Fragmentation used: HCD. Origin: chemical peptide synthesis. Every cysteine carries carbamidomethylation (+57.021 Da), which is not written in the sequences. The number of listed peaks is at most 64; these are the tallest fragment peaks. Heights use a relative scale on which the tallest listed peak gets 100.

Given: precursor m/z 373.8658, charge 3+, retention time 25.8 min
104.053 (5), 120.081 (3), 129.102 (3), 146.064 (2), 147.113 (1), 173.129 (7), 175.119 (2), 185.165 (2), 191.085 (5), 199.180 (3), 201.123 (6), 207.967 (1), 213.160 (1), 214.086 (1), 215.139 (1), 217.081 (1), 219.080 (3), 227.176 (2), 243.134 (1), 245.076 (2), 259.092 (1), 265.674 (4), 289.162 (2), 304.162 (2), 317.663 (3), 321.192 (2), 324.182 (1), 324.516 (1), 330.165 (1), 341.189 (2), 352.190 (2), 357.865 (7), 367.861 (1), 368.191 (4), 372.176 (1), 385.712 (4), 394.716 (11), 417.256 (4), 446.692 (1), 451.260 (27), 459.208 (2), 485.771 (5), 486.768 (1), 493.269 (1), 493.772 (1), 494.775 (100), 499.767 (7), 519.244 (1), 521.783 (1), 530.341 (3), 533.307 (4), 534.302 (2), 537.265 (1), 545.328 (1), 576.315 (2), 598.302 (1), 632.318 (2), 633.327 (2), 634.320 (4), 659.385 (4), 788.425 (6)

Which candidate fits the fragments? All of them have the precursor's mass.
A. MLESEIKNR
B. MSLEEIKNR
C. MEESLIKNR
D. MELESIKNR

B, i.e. MSLEEIKNR. Match counts for b and y ions: 7 for A, 11 for B, 6 for C and 6 for D.

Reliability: very high
Marked peaks:
175.119: y1
289.162: y2
417.256: y3
530.341: y4
265.674: y4(2+)
659.385: y5
788.425: y6
394.716: y6(2+)
451.260: y7(2+)
494.775: y8(2+)
219.080: b2
321.192: y5-H2O(2+)
385.712: y6-H2O(2+)
485.771: y8-H2O(2+)
191.085: a2
367.861: p-H2O(3+)
368.191: p-NH3(3+)
173.129: internal-SL-CO
201.123: internal-SL
215.139: internal-LE-CO
243.134: internal-LE
259.092: internal-EE
330.165: internal-SLE
372.176: internal-LEE
459.208: internal-SLEE
104.053: imm. M